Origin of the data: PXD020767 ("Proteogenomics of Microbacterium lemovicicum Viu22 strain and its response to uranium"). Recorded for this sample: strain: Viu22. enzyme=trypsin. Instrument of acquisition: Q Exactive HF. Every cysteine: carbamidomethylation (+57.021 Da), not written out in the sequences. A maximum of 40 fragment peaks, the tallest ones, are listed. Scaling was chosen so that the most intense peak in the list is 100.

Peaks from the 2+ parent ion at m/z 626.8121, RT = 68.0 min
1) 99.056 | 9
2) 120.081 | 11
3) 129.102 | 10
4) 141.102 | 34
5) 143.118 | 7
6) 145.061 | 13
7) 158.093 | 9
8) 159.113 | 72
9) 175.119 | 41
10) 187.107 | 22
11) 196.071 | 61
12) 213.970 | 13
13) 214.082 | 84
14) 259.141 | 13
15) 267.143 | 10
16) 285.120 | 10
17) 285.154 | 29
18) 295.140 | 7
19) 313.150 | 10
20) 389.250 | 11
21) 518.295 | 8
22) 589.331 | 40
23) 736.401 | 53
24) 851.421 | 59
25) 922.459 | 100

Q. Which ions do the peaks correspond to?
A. y1 +R 175.119; y3 +IT 389.250; y4 +E 518.295; y5 +A 589.331; y6 +F 736.401; y7 +D 851.421; y8 +A 922.459; b2 +GS 145.061; y1-NH3 158.093; y2-NH3 259.141; b3-H2O 214.082; b4-H2O 313.150; int(SV-CO) 159.113; int(SV) 187.107; immonium F 120.081

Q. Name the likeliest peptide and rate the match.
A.
* GSSVADFAEITR - 99%

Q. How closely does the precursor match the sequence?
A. The theoretical value, m/z 626.8120, yields a relative error of +0.1 ppm.

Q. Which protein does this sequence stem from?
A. Large ribosomal subunit protein uL2 (rplB, A0A147F533, Microbacterium testaceum), residues 15 to 26 (other genes whose proteins hold it: 1).

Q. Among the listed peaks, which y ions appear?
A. y1, y3, y4, y5, y6, y7 and y8.